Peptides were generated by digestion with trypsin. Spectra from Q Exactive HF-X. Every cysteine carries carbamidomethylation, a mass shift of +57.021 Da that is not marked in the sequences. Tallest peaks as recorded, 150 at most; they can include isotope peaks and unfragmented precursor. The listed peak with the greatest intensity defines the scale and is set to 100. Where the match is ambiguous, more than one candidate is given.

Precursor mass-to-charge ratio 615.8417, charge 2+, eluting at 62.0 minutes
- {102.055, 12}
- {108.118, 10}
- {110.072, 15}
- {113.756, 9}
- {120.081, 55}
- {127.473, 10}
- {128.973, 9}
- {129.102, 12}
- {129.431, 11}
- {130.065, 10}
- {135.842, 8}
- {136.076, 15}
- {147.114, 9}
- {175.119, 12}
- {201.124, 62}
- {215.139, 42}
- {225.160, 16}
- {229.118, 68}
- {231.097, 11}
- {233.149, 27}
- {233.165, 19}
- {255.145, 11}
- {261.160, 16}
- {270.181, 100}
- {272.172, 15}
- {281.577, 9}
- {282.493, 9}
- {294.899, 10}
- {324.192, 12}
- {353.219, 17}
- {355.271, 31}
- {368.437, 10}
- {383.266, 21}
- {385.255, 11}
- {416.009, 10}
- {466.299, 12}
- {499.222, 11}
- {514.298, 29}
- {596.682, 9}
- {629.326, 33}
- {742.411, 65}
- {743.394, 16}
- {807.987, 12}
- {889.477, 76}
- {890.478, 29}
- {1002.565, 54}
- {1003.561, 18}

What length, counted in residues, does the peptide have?
It has 10 residues.

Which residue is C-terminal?
R, that is, arginine.

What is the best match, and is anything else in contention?
EVIFLDELPR
Posterior probability: 99%

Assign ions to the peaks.
mz,ion
175.12,y1 +R
272.17,y2 +P
385.26,y3 +L
514.30,y4 +E
629.33,y5 +D
742.41,y6 +L
889.48,y7 +F
1002.57,y8 +I
229.12,b2 +EV
255.15,y2-NH3
324.19,b3-H2O
102.06,a1
201.12,a2
233.17,IF-CO internal
261.16,IF internal
120.08,F immonium
890.48,y7 iso1
1003.56,y8 iso1

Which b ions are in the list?
b2.